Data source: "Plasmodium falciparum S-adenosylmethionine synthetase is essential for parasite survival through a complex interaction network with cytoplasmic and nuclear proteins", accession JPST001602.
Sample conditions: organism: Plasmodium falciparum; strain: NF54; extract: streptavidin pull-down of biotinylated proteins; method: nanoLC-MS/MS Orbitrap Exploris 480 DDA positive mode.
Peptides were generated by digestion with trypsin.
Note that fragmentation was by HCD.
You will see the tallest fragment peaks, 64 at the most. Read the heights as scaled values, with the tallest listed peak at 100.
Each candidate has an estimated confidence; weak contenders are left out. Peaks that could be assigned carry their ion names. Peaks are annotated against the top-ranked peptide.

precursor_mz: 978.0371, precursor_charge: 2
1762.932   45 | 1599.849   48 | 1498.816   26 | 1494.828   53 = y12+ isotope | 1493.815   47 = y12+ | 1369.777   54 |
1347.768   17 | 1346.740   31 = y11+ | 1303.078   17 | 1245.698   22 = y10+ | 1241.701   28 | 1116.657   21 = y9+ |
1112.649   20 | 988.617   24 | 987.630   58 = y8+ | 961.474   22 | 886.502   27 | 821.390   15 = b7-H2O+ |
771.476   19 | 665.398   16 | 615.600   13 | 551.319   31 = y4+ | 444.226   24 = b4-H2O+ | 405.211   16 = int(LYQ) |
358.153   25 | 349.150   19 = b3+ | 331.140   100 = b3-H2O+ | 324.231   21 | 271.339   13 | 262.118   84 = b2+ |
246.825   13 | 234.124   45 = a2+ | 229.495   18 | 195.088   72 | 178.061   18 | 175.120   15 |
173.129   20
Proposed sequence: NFSIFTEEPLLLYQIK
Probability: 0.99
Other possibilities: none close
Elemental formula: C94H143N19O26
Theoretical neutral mass: 1954.0452 Da
Error: +7.4 ppm
Backbone bonds with an ion: 8 of 15
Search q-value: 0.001
Order not shown by the fragments: N1-F2, P9-L12, Y13-K16